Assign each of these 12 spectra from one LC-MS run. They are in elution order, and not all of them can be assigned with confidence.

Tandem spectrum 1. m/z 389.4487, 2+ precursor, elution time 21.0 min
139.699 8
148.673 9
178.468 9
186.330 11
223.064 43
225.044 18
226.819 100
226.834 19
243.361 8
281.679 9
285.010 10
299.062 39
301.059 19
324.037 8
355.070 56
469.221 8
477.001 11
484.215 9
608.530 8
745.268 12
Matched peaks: -
Matches: none found

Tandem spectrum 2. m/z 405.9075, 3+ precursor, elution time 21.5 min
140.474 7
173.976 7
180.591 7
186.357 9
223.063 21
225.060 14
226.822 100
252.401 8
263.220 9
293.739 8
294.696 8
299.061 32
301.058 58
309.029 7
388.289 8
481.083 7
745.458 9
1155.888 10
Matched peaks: -
Matches: unidentified

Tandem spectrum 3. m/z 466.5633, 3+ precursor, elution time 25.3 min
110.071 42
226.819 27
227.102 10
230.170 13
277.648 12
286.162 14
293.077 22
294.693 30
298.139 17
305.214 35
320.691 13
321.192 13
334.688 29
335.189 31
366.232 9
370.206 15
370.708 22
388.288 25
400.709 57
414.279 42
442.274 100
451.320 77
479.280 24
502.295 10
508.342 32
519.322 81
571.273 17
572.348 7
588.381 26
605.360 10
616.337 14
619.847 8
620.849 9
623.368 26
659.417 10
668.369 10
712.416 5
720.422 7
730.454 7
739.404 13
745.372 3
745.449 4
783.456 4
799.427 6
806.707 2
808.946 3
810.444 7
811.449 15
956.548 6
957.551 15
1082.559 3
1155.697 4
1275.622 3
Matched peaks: -
Matches: unidentified
Part of the spectrum fits: (tmtpro)-HPEAAHK(tmtpro) (3+, m/z 466.61): y(1) 451.320, y(2) 588.381, y(3) 659.417, b(3) 668.369, y(4) 730.454, b(4) 739.404, b(5) 810.444, y(6) 956.548

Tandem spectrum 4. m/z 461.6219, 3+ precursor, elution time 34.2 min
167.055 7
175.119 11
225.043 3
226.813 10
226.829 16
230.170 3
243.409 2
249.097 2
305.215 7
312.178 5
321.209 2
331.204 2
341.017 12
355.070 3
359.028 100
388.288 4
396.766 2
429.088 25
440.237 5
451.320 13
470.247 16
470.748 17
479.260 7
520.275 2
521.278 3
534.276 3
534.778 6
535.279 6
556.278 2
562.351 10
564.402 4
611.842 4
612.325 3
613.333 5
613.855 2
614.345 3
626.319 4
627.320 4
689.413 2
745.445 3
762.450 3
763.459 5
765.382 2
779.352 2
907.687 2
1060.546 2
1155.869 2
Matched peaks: -
Matches: unassigned

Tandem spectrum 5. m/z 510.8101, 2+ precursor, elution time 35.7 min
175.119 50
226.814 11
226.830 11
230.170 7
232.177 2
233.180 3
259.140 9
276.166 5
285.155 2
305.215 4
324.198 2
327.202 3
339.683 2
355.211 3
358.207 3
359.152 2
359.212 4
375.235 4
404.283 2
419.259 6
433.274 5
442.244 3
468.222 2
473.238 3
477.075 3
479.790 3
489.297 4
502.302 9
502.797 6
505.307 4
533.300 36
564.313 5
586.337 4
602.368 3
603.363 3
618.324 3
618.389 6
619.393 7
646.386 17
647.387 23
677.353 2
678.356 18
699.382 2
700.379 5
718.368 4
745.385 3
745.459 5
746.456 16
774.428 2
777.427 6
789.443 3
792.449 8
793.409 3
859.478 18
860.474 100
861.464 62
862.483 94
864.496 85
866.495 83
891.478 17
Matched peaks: -
Matches: no confident match

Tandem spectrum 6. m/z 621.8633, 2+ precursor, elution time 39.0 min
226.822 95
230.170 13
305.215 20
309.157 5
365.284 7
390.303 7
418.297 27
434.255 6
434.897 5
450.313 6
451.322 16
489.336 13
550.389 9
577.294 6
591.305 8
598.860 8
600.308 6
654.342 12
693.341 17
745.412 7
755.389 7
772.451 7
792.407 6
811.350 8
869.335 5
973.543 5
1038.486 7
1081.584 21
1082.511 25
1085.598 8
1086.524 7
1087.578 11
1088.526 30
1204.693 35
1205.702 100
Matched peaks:
mz,ion
451.322,y(1) +K(tmtpro)
550.389,y(2) +V
693.341,b(5)
792.407,b(6) +V
305.215,intact tag
Matches: {"(ac)-M(ox)SFLRVK(tmtpro)": "30%", "something else": "70%"}

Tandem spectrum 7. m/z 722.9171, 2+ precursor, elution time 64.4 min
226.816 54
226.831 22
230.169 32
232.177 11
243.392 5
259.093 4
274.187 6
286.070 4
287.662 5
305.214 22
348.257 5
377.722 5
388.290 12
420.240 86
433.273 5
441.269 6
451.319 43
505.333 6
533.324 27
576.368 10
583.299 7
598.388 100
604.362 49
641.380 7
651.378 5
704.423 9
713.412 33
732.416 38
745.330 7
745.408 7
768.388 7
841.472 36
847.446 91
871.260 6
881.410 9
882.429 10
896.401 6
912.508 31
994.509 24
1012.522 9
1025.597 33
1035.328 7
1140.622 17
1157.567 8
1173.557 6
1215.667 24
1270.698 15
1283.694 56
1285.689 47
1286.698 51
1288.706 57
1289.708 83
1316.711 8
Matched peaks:
mz,ion
451.319,y(1) +K(tmtpro)
598.388,y(2) +F
713.412,y(3) +D
841.472,y(4) +Q
912.508,y(5) +A
1025.597,y(6) +L
420.240,b(1) +(tmtpro)-D
533.324,b(2) +L
604.362,b(3) +A
732.416,b(4) +Q
847.446,b(5) +D
994.509,b(6) +F
505.333,a(2)
576.368,a(3)
704.423,a(4)
305.214,intact tag
Matches: {"(tmtpro)-DLAQDFK(tmtpro)": "90%"}
Formula: C53[13C]14H107N11[15N]4O19
Bond coverage: 6 of 6
Species: Bdellovibrio bacteriovorus
Order taken from the database: none

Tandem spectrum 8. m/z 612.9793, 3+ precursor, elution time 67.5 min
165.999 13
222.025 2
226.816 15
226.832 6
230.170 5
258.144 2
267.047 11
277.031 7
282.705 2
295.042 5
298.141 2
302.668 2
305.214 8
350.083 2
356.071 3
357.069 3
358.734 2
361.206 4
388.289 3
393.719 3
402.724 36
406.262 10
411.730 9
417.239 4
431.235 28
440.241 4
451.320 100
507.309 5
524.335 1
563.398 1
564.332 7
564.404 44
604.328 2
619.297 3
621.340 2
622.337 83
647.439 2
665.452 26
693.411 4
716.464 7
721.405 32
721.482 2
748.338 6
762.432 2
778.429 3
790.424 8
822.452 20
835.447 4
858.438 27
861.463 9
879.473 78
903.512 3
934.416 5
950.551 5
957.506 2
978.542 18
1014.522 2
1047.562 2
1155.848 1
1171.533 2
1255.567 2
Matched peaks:
mz,ion
619.297,y(5)
748.338,y(6) +E
934.416,y(7) +W
406.262,b(1) +(tmtpro)-T
507.309,b(2) +T
564.332,b(3) +G
790.424,b(5) +PE
903.512,b(6) +I
762.432,a(5)
305.214,intact tag
Matches: {"(tmtpro)-TTGPEIWEQMGQR": "90%"}
Formula: C73[13C]7H126N20[15N]2O25S
Bond coverage: 7 of 12
Species: Bdellovibrio bacteriovorus
Order taken from the database: P4-E5, Q9-R13

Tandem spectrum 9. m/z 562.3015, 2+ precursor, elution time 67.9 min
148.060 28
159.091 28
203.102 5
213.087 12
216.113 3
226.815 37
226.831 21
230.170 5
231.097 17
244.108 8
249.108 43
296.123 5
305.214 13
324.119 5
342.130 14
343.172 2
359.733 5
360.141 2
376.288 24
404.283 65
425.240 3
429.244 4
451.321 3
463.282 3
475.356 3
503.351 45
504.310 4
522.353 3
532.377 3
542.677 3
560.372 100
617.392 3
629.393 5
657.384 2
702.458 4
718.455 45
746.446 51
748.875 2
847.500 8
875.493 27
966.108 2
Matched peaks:
mz,ion
148.060,y(1) +E
249.108,y(2) +T
404.283,b(1) +(tmtpro)-V
503.351,b(2) +V
560.372,b(3) +G
746.446,b(4) +W
875.493,b(5) +E
231.097,y(2)-H2O
360.141,y(3)-H2O
376.288,a(1)
475.356,a(2)
532.377,a(3)
718.455,a(4)
847.500,a(5)
216.113,int. GW-CO
244.108,int. GW
159.091,immonium W
305.214,intact tag
Matches: {"(tmtpro)-VVGWETE": "90%"}
Formula: C45[13C]7H79N9[15N]2O16
Bond coverage: 6 of 6
Species: Bdellovibrio bacteriovorus
Order taken from the database: none

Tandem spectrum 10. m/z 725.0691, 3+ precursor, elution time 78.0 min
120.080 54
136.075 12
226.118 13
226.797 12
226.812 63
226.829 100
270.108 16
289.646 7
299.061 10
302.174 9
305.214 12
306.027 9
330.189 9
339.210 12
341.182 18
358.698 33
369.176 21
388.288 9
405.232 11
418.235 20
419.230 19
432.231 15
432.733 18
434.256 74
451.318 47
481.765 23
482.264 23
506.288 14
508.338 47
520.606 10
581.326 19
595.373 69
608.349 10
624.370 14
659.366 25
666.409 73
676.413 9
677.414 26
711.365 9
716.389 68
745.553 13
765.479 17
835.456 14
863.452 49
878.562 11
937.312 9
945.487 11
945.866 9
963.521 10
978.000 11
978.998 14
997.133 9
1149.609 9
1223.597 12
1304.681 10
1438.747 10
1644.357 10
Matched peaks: -
Matches: no peptide assigned

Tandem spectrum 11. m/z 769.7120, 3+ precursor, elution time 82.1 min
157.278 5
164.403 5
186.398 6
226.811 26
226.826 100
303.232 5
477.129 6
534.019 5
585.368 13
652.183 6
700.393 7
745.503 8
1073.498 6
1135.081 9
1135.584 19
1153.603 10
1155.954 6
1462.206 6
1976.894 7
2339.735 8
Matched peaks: -
Matches: no reliable match

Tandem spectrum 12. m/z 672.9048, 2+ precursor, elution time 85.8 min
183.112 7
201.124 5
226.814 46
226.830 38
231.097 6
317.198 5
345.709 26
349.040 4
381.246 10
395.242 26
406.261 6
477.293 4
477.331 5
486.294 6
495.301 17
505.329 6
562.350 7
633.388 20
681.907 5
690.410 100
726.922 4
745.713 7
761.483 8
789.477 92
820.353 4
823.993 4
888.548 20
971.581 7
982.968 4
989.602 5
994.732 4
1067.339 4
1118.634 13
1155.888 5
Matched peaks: -
Matches: unidentified

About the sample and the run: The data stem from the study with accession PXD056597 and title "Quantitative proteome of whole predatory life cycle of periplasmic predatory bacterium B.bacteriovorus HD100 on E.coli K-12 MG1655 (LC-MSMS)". Species: Bdellovibrio bacteriovorus HD100. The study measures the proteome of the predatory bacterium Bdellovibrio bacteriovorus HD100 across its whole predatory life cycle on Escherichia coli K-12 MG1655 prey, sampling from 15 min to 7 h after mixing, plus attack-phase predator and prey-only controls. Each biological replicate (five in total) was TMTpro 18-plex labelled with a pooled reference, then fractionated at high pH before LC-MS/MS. The sample: strain: HD100 and K-12 MG1655; material: cell pellet; genotype: wild type; medium: Ca/HEPES buffer. Proteins were cut into peptides with trypsin. Instrument for these spectra: Orbitrap Fusion Lumos.